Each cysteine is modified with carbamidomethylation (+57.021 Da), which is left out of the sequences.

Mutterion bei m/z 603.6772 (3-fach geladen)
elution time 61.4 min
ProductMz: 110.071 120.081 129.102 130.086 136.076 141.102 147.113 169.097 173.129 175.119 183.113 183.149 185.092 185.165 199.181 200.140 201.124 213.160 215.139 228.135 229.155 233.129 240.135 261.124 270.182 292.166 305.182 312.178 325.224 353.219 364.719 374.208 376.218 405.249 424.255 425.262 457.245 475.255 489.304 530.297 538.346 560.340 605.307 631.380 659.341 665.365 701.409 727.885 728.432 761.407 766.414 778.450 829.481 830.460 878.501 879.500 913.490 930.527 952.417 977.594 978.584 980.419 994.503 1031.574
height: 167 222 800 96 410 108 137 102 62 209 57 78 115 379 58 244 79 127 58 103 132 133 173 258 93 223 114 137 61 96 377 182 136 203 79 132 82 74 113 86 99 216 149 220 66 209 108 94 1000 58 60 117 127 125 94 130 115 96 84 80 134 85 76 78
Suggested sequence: YKIPYITTTPAALASAK, 0.99
Monoisotopic mass: 1808.0084 Da | Mass error: +0.8 ppm | Bond coverage: 13 of 16 | Precursor neutral mass: 1808.010 Da | Residues whose order the peaks leave open: Y1-K2, P4-Y5, S15-A16
What each peak is: 129.102 (y1-H2O), 130.086 (y1-NH3), 136.076 (Y immonium), 141.102 (internal PA-CO), 147.113 (y1), 169.097 (internal PA), 200.140 (y2-H2O), 201.124 (y2-NH3), 215.139 (internal IT), 233.129 (internal PY-CO), 240.135 (internal PAA), 261.124 (internal PY), 292.166 (b2), 305.182 (y3), 353.219 (internal PAAL), 364.719 (y8(2+)), 374.208 (internal IPY), 376.218 (y4), 405.249 (b3), 424.255 (internal PAALA), 475.255 (internal PYIT), 489.304 (y5), 560.340 (y6), 631.380 (y7), 665.365 (b5), 728.432 (y8), 778.450 (b6), 829.481 (y9), 879.500 (b7), 930.527 (y10), 1031.574 (y11)

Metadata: Digestion: trypsin. Measured on Orbitrap Exploris 480 (HCD).